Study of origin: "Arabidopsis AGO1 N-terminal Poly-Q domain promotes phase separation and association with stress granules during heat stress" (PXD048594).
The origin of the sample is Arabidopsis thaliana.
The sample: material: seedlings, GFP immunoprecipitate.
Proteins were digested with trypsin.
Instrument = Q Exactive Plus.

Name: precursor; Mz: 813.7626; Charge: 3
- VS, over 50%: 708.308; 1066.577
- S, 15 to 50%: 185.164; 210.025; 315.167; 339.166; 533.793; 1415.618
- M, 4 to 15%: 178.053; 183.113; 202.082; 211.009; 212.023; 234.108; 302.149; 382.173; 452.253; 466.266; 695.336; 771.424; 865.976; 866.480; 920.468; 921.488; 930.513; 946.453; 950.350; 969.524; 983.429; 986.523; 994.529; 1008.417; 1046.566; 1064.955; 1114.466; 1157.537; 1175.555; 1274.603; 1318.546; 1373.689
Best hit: NSLLSADGDKSSVVPPTPIEVADK - 90%
Mods: none | Monoisotopic mass: 2438.2540 Da | Mass error: +4.9 ppm | Precursor neutral mass: 2438.266 Da | Order not shown by the fragments: N1-S2, L4-S12, P16-T17, P18-K24
Fragment ions: 202.082 b_2, 315.167 b_3, 533.793 y_10(2+), 771.424 y_7, 969.524 y_9, 1066.577 y_10, 1157.537 b_12-H2O, 1175.555 b_12, 1373.689 b_14
Likely also present: VIPGFMC(cam)QGGDFTAK (2+), giving 466.266 y_4, 695.336 y_7, 983.429 y_9, 1114.466 y_10, 1318.546 y_12